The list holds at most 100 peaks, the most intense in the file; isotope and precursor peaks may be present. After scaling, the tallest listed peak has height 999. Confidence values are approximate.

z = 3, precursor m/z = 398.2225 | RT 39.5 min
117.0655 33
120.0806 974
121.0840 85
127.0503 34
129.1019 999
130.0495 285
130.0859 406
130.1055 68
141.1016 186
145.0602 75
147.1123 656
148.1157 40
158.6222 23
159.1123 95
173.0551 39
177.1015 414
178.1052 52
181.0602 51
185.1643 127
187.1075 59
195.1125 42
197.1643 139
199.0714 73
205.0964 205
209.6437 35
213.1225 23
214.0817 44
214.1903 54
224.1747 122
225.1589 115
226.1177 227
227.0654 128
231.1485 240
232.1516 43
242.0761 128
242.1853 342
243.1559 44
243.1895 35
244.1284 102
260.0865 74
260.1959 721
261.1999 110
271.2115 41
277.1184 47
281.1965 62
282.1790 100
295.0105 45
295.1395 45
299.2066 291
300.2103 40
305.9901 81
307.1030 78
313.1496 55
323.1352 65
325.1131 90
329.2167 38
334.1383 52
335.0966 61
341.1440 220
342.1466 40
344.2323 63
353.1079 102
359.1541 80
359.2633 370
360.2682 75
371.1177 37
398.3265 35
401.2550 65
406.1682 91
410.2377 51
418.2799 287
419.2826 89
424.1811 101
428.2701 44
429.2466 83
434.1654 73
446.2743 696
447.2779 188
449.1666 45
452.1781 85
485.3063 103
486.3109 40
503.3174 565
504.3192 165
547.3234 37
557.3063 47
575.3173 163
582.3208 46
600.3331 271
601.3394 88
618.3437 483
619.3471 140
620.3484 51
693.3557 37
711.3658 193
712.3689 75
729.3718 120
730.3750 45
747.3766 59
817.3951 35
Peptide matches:
#1 KLGFEDGSVLK - confident
Mods: none; Calculated monoisotopic mass: 1191.6499 Da; Error: -3.6 ppm; Intensity explained: 78%; Cleavages seen: 8 of 10; Order not shown by the fragments: K1-L2, G7-S8
Peak assignments: 129.1019 -> y1-H2O; 120.0806 -> immonium F; 260.1959 -> y2; 446.2743 -> b4; 147.1123 -> y1; 503.3174 -> y5; 618.3437 -> y6; 177.1015 -> int(GF-CO); 130.0859 -> y1-NH3; 359.2633 -> y3; 242.1853 -> b2; 299.2066 -> b3; 418.2799 -> a4; 600.3331 -> y6-H2O; 226.1177 -> int(GSV-H2O); 205.0964 -> int(GF); 447.2779 -> b4+i; 141.1016 -> b3-H2O(2+); 504.3192 -> y5+i; 575.3173 -> b5; 619.3471 -> y6+i; 242.0761 -> int(DGS-H2O); 224.1747 -> b2-H2O; 729.3718 -> y7-H2O; 225.1589 -> b2-NH3; 261.1999 -> y2+i; 485.3063 -> y5-H2O; 244.1284 -> int(GSV); 282.1790 -> b3-NH3; 159.1123 -> int(SV-CO); 419.2826 -> a4+i; 601.3394 -> y6-H2O+i; 121.0840 -> immonium F+i; 429.2466 -> b4-NH3; 359.1541 -> int(DGSV); 360.2682 -> y3+i; 145.0602 -> int(GS); 260.0865 -> int(DGS); 130.1055 -> y1-H2O+i; 281.1965 -> b3-H2O; 187.1075 -> int(SV); 214.1903 -> a2; 334.1383 -> int(GFE); 178.1052 -> int(GF-CO)+i; 620.3484 -> y6+2i; 277.1184 -> int(FE); 557.3063 -> b5-H2O; 449.1666 -> int(GFED); 730.3750 -> y7-H2O+i; 243.1559 -> y5-H2O(2+); 271.2115 -> a3; 486.3109 -> y5-H2O+i; 300.2103 -> b3+i; 148.1157 -> y1+i; 173.0551 -> int(DG); 547.3234 -> a5; 243.1895 -> b2+i; 127.0503 -> int(GS-H2O); 117.0655 -> int(GS-CO)

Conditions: The sample was taken from Homo sapiens. Fragmentation by HCD.